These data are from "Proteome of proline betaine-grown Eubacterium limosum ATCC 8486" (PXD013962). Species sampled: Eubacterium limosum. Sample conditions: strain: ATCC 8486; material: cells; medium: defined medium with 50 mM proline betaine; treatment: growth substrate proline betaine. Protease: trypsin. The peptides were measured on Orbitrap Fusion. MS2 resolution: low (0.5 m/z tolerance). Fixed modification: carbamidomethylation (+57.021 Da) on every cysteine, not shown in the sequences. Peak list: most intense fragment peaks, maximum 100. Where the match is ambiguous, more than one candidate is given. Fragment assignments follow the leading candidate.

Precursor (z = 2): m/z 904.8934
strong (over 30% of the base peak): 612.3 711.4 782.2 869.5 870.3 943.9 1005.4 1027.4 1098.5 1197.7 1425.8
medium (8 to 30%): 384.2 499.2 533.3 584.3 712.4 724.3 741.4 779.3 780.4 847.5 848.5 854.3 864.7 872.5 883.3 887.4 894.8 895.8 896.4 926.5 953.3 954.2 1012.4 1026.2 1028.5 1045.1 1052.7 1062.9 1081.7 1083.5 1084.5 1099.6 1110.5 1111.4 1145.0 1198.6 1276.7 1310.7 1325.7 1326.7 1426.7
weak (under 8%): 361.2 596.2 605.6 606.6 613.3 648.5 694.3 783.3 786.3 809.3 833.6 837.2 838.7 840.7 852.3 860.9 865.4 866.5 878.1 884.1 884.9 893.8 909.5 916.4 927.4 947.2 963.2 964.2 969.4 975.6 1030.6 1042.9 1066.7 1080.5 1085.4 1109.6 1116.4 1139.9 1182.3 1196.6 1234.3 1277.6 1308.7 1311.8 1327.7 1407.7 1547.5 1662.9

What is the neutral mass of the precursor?
By the relation M = (m/z − 1.00728) × 2, M is 1807.772 Da.

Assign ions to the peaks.
361.2: y(3), 533.3: y(5), 648.5: y(6), 779.3: y(7), 926.5: y(8), 1027.4: y(9), 1098.5: y(10), 1197.7: y(11), 1310.7: y(12), 1425.8: y(13), 782.2: y(14)++, 847.5: y(15)++, 384.2: b(3), 499.2: b(4), 612.3: b(5), 711.4: b(6), 1030.6: b(9), 1276.7: b(11), 1080.5: y(10)-H2O, 1407.7: y(13)-H2O, 694.3: b(6)-NH3, 865.4: b(8)-H2O, 1012.4: b(9)-H2O, 584.3: a(5), 895.8: precursor-H2O++, 613.3: b(5) isotope, 712.4: b(6) isotope, 780.4: y(7) isotope, 927.4: y(8) isotope, 1028.5: y(9) isotope, 1099.6: y(10) isotope, 1198.6: y(11) isotope, 1277.6: b(11) isotope, 1311.8: y(12) isotope, 1426.7: y(13) isotope

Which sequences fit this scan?
DMHDLVATFMDGDVDK 99%

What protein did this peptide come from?
4-hydroxy-tetrahydrodipicolinate synthase (dapA_3, A0A6N3AB14), residues 215 to 230; the same sequence is also encoded elsewhere (other genes: 1).

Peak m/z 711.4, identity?
The peak at m/z 711.4 belongs to b(6), i.e. the first 6 residues (DMHDLV), charge 1+.